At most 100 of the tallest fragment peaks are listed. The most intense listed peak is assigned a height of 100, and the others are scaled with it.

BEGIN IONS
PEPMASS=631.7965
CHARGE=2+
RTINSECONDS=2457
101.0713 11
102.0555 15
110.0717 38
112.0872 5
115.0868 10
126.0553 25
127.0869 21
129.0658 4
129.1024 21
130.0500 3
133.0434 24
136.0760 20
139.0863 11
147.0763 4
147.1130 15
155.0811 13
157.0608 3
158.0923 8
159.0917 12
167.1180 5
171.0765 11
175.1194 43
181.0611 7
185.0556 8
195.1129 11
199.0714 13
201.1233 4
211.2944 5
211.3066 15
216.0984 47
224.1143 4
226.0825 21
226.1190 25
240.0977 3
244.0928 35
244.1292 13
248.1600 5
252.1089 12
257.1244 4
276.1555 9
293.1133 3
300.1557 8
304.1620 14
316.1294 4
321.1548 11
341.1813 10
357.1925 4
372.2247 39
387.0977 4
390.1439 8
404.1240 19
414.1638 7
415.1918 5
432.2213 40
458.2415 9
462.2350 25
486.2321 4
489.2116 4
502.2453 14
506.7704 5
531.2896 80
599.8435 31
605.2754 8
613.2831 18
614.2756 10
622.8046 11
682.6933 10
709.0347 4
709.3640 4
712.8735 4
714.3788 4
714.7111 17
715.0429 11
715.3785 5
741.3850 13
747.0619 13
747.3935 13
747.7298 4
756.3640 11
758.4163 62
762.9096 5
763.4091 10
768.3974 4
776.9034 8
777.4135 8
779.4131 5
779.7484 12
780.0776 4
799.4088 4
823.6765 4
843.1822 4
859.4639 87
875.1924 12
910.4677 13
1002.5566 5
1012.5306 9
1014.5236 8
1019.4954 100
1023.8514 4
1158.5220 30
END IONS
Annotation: 175.1194 y1, 304.1620 y2, 432.2213 y3, 531.2896 y4, 758.4163 y6, 859.4639 y7, 1019.4954 y8, 244.0928 b2, 404.1240 b3, 158.0923 y1-NH3, 415.1918 y3-NH3, 741.3850 y6-NH3, 226.0825 b2-H2O, 387.0977 b3-NH3, 216.0984 a2, 390.1439 int C[+57.0215]TQ, 489.2116 int C[+57.0215]TQV, 101.0713 immonium Q, 102.0555 immonium E, 112.0872 immonium R-NH3, 133.0434 immonium C(cam)
Putative IDs:
#1 NQ[+0.9840]C[+57.0215]TQVVQER: tentative
#2 N[+0.9840]QC[+57.0215]TQVVQER: tentative
The doubt is over which residue is modified.
Taxon: Homo sapiens

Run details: Taxon: Homo sapiens. Sample details: material: stimulated saliva; extract: LysC and trypsin digest; method: nano-LC C18 reversed phase, Q Exactive HF, top12 DDA HCD. Proteins were digested with trypsin. Fragmentation by HCD.